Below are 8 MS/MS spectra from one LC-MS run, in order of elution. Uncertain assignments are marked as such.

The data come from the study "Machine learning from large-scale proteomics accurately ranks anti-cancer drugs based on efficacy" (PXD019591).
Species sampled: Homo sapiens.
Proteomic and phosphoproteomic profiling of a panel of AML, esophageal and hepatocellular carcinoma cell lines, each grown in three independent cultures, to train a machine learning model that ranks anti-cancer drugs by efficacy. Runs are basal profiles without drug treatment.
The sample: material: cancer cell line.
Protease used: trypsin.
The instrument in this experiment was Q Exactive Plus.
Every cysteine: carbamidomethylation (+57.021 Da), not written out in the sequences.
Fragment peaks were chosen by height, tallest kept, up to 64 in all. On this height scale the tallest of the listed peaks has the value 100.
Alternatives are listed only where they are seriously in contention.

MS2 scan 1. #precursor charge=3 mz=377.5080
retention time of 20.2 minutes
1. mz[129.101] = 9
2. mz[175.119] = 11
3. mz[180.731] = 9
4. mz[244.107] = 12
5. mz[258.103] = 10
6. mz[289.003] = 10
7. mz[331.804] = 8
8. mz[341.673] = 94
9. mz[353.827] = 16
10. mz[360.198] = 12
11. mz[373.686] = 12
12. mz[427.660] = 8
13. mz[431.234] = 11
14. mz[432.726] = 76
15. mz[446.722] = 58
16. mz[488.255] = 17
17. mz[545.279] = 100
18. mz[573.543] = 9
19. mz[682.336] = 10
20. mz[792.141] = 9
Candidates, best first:
#1 APT(+79.97)VHGGAGGAR (0.99)
Monoisotopic mass: 1129.5030 Da
Taxon: Homo sapiens
Matched peaks: 175.119 y1, 341.673 y8++, 353.827 y11+++, 360.198 y4, 431.234 y5, 432.726 y10-H3PO4++, 488.255 y6, 545.279 y7, 682.336 y8

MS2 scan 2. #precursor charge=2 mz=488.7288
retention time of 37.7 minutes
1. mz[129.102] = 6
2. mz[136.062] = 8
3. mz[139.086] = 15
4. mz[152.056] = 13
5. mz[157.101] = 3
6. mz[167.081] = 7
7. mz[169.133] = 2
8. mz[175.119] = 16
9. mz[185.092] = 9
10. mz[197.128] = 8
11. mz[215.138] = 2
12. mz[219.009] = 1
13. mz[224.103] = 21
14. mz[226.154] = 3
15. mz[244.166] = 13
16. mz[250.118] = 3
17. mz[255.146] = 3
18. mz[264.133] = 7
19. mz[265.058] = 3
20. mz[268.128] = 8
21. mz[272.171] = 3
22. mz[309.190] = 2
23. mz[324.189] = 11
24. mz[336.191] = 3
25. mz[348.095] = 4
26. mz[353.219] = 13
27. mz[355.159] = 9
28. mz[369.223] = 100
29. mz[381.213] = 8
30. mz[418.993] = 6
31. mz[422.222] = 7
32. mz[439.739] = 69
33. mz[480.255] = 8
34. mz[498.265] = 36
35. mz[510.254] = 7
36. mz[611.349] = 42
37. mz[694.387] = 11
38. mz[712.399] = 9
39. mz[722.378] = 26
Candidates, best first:
#1 S(+79.97)PTLEPPR (0.99)
Monoisotopic mass: 975.4427 Da
Taxon: Homo sapiens
Matched peaks: 167.081 b2-H3PO4, 175.119 y1, 197.128 int. TL-H2O, 215.138 int. TL, 255.146 y2-NH3, 265.058 b2, 268.128 b3-H3PO4, 272.171 y2, 348.095 b3-H2O, 369.223 y3, 381.213 b4-H3PO4, 439.739 precursor-H3PO4++, 480.255 y4-H2O, 498.265 y4, 510.254 b5-H3PO4, 611.349 y5, 694.387 y6-H2O, 712.399 y6

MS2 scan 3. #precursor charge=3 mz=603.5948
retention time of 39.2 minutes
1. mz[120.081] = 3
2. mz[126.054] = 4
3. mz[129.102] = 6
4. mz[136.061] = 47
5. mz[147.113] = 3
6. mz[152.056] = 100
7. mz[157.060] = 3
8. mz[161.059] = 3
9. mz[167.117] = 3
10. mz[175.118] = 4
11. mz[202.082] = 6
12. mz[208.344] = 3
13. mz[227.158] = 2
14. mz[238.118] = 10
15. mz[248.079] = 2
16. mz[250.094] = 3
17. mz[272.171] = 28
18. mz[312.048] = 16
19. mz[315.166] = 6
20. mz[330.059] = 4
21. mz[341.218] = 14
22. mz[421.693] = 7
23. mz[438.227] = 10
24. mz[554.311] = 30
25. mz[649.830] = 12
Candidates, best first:
#1 NSLPAS(+79.97)PAHQLSSS(+79.97)PR (0.40)
#2 NSLPASPAHQLS(+79.97)SS(+79.97)PR (0.20)
#3 NSLPASPAHQLSS(+79.97)S(+79.97)PR (0.15)
#4 NSLPAS(+79.97)PAHQLS(+79.97)SSPR (0.10)
Matched peaks (best match): 175.118 y1, 202.082 b2, 272.171 y2, 315.166 b3

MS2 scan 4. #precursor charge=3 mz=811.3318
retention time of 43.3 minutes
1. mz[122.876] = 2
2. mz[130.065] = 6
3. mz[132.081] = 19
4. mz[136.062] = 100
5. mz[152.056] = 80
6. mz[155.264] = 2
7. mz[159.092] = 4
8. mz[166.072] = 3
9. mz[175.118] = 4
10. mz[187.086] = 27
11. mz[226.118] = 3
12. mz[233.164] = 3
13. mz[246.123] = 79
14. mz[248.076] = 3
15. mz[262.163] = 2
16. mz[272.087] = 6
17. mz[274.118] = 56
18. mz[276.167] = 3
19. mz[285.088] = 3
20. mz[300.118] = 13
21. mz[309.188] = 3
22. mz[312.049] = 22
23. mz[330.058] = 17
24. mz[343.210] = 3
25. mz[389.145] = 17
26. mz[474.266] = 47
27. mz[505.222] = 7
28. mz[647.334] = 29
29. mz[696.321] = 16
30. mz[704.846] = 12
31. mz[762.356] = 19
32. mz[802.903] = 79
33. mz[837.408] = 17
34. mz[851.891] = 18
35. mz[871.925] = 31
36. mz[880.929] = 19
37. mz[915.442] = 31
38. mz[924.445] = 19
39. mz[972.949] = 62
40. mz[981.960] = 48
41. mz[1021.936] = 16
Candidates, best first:
#1 SWDSSS(+79.97)PVDRPEPEAAS(+79.97)PTTR (0.45)
#2 SWDS(+79.97)SSPVDRPEPEAAS(+79.97)PTTR (0.35)
#3 SWDSS(+79.97)SPVDRPEPEAAS(+79.97)PTTR (0.10)
Taxon: Homo sapiens
Matched peaks (best match): 159.092 Imm-W, 175.118 y1, 246.123 a2, 274.118 b2, 276.167 y2, 389.145 b3, 474.266 y4, 505.222 y9++, 647.334 y12-H3PO4++, 696.321 y12++, 704.846 y13-H3PO4++, 802.903 y15-H3PO4++, 851.891 y15++

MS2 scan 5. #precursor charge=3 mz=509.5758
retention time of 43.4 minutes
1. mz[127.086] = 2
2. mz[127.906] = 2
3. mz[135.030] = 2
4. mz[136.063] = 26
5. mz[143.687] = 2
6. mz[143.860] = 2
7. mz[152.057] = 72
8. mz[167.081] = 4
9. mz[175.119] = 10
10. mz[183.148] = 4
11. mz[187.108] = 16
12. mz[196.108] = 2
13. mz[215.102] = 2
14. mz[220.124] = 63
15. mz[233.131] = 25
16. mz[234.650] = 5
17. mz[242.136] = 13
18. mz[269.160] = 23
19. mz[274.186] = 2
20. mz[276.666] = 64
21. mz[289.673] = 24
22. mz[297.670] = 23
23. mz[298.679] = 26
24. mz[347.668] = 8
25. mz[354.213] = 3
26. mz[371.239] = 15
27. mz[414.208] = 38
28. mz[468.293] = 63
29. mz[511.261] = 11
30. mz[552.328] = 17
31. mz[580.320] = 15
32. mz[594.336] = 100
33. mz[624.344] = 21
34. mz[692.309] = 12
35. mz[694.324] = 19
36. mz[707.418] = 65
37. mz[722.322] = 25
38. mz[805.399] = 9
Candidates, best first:
#1 RSTS(+79.97)PIIGS(+79.97)PPVR (0.65)
#2 RS(+79.97)TSPIIGS(+79.97)PPVR (0.15)
#3 RST(+79.97)SPIIGS(+79.97)PPVR (0.15)
Taxon: Homo sapiens
Matched peaks (best match): 175.119 y1, 234.650 y4++, 269.160 y5-H3PO4++, 274.186 y2, 297.670 y6-H3PO4++, 354.213 y3-NH3, 371.239 y3, 414.208 b4-H3PO4, 468.293 y4, 511.261 b5-H3PO4, 594.336 y6-H3PO4, 624.344 b6-H3PO4, 692.309 y6, 694.324 a6, 707.418 y7-H3PO4, 722.322 b6, 805.399 y7

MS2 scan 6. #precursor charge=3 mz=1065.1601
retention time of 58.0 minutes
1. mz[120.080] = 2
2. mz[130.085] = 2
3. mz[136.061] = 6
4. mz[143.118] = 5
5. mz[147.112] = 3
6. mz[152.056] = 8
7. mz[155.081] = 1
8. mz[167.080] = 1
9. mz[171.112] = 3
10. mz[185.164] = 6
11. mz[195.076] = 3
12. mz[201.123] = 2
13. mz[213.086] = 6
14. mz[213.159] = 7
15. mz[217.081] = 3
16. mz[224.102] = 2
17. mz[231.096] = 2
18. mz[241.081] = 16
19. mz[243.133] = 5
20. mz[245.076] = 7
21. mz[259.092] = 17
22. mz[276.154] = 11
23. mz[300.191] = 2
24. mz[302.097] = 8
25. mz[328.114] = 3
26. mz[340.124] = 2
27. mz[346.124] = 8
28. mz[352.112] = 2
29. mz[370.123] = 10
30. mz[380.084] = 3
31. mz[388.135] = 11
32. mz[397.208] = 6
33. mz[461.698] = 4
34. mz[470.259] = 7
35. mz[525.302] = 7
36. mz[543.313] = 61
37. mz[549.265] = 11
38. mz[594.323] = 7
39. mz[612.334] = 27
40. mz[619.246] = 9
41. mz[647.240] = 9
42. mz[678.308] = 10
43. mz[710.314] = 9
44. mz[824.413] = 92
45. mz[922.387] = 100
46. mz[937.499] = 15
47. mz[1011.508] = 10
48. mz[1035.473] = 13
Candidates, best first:
#1 VLSSTINNQAVETDEGIEEEIPDS(+79.97)PGIEK (0.90)
Monoisotopic mass: 3192.4599 Da
Taxon: Homo sapiens
Matched peaks: 130.085 y1-NH3, 143.118 int. AV-CO, 147.112 y1, 155.081 int. PG, 171.112 int. AV, 185.164 a2, 201.123 int. LS, 213.086 int. PD, 213.159 b2, 217.081 int. TD, 231.096 int. ET, 241.081 int. EE-H2O, 243.133 int. IE, 245.076 int. DE, 259.092 int. EE, 276.154 y2, 300.191 b3, 302.097 int. DEG, 328.114 int. ETD-H2O, 346.124 int. ETD, 370.123 int. EEE-H2O, 380.084 int. PDS(+79.97), 388.135 int. EEE, 397.208 int. PGIE, 461.698 y8++, 470.259 b5-H2O, 525.302 y5-H2O, 543.313 y5, 612.334 y6-H3PO4, 647.240 int. PDS(+79.97)PGI, 710.314 y6, 824.413 y8-H3PO4, 922.387 y8, 937.499 y9-H3PO4, 1011.508 b10-NH3, 1035.473 y9

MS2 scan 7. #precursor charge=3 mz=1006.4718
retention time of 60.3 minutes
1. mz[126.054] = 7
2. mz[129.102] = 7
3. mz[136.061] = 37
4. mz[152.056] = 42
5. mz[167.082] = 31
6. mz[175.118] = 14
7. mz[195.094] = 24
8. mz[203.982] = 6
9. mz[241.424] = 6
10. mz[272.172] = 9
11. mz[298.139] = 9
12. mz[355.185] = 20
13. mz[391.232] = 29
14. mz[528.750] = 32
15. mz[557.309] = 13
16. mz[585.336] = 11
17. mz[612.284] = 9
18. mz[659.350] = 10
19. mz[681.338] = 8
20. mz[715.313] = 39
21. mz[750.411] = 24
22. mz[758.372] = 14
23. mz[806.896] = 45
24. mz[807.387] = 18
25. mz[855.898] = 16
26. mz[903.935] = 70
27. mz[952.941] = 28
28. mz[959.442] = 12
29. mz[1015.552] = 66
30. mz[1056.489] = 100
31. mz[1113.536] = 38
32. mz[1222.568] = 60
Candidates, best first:
#1 KLDPAVGS(+79.97)PPAPPPPPVPS(+79.97)PPFPCPADR (0.90)
Monoisotopic mass: 3016.3959 Da
Taxon: Homo sapiens
Matched peaks: 175.118 y1, 391.232 int. PPPV, 528.750 y9++, 557.309 int. PPAPPP, 585.336 int. PPPPPV, 715.313 y6, 750.411 b8-H3PO4, 758.372 y14-H3PO4++, 806.896 y15-H3PO4++, 855.898 y15++, 952.941 y17++, 959.442 y8, 1015.552 b11-H3PO4, 1056.489 y9, 1113.536 b11, 1222.568 y11-H3PO4

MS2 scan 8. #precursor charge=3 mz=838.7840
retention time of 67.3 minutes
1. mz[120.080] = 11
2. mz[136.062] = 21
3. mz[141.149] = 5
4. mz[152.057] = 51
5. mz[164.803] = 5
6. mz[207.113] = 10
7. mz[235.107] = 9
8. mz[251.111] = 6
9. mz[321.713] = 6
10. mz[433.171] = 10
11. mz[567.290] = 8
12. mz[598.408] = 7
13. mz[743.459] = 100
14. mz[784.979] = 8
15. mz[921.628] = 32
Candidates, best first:
#1 SFDTVIGAGT(+79.97)PPGLAEPLLVVRPK (0.45)
#2 SFDT(+79.97)VIGAGTPPGLAEPLLVVRPK (0.10)
Matched peaks (best match): 120.080 Imm-F, 207.113 a2, 235.107 b2, 433.171 b4-H2O, 598.408 y5, 743.459 y14++, 784.979 y15-H3PO4++, 921.628 y8